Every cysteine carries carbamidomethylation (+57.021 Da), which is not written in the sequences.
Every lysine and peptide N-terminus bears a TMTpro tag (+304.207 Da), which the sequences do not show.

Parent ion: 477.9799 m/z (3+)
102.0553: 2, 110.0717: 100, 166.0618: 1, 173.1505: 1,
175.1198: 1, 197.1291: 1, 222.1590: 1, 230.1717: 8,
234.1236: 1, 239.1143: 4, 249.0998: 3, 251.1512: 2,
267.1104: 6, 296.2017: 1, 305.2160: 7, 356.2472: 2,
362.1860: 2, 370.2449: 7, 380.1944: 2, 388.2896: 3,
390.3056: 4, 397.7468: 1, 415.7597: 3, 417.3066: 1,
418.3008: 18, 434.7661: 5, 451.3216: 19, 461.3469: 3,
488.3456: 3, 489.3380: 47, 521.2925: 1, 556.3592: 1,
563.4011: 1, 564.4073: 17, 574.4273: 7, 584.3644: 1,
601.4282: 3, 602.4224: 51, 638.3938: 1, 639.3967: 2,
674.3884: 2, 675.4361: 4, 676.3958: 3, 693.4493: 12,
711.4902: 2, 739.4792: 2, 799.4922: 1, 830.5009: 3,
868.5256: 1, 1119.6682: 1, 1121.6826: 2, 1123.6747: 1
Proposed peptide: LALHELK
Estimated probability: 0.99
Modifications: only the fixed ones; Chemical formula: C54[13C]14H116N12[15N]4O16; Calculated monoisotopic mass: 1430.9106 Da; Precursor error: +5.0 ppm; Share of listed intensity explained: 87%; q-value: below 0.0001; Residues whose order the peaks leave open: none
What each peak is:
y_1: 451.3216
y_2: 564.4073
y_3: 693.4493
y_4^2: 415.7597
b_1: 418.3008
b_2: 489.3380
b_3: 602.4224
b_4: 739.4792
b_4^2: 370.2449
b_5: 868.5256
b_5^2: 434.7661
y_3-18: 675.4361
a_1: 390.3056
a_2: 461.3469
a_3: 574.4273
a_4: 711.4902
int(HE-28): 239.1143
int(HE-18): 249.0998
int(LH): 251.1512
int(HE): 267.1104
int(LHE-18): 362.1860
int(LHE): 380.1944
imm E: 102.0553
imm H: 110.0717
whole tag: 305.2160

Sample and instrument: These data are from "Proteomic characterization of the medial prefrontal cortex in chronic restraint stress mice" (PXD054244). Sample organism: Mus musculus. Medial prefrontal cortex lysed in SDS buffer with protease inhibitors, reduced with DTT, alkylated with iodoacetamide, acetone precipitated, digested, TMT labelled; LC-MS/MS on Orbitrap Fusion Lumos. Conditions of this sample: material: medial prefrontal cortex. The proteins had been digested by trypsin. Mass spectrometer used: Orbitrap Fusion Lumos.